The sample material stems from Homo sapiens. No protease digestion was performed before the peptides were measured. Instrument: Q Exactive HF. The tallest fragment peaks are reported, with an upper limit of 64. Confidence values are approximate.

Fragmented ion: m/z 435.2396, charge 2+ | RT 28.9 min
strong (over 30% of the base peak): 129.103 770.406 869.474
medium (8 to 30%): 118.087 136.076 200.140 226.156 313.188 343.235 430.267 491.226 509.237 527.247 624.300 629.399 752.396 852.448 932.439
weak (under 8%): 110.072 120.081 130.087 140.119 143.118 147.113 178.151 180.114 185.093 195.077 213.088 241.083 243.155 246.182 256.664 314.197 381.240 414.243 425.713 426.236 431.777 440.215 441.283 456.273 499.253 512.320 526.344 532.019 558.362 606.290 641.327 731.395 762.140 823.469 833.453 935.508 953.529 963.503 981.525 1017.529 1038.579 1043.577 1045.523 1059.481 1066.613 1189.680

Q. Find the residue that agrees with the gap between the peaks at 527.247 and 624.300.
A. The observed gap, 97.053, agrees with the residue mass of proline (P), 97.053.

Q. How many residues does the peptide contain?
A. The peptide has 8 residues.

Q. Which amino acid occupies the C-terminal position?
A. It is valine (V).

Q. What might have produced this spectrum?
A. (-17.03)-QEAKSPKV, 99%

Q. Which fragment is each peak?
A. 118.087: y1+, 246.182: y2+, 343.235: y3+, 430.267: y4+, 558.362: y5+, 629.399: y6+, 241.083: b2+, 440.215: b4+, 527.247: b5+, 624.300: b6+, 752.396: b7+, 509.237: b5-H2O+, 606.290: b6-H2O+, 213.088: a2+, 499.253: a5+, 426.236: p-H2O++, 869.474: p+, 313.188: internal KSP, 441.283: internal KSPK